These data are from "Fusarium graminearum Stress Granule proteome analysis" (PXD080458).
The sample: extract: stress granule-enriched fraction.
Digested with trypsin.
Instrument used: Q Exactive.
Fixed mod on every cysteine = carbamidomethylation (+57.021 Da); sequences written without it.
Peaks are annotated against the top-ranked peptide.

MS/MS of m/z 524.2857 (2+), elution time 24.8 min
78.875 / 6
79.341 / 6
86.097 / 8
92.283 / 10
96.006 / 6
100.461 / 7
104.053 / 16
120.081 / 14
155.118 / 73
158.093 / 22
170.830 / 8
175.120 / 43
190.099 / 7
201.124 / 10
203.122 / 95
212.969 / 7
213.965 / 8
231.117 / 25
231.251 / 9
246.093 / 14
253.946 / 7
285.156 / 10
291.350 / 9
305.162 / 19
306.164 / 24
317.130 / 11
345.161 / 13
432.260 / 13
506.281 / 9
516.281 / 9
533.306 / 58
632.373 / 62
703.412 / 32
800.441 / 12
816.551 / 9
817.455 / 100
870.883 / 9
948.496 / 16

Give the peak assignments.
y1+ +R: 175.120
y4+ +GTV: 432.260
y5+ +T: 533.306
y6+ +V: 632.373
y7+ +A: 703.412
y8+ +N: 817.455
y9+ +M: 948.496
b2+ +VM: 231.117
b3+ +N: 345.161
y1-NH3+: 158.093
y5-NH3+: 516.281
a2+: 203.122
internal VT: 201.124
internal MN: 246.093
internal NAV: 285.156
internal MNA: 317.130
Imm-M: 104.053

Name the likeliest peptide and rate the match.
1. VMNAVTGTVR [confident, 99%]

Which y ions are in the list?
y1, y4, y5, y6, y7, y8 and y9.

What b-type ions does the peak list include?
b2 and b3.

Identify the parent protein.
1-acylglycerone phosphate reductase (FUG_LOCUS580733, A0A4U9EJQ2, Gibberella zeae), residues 174 to 183.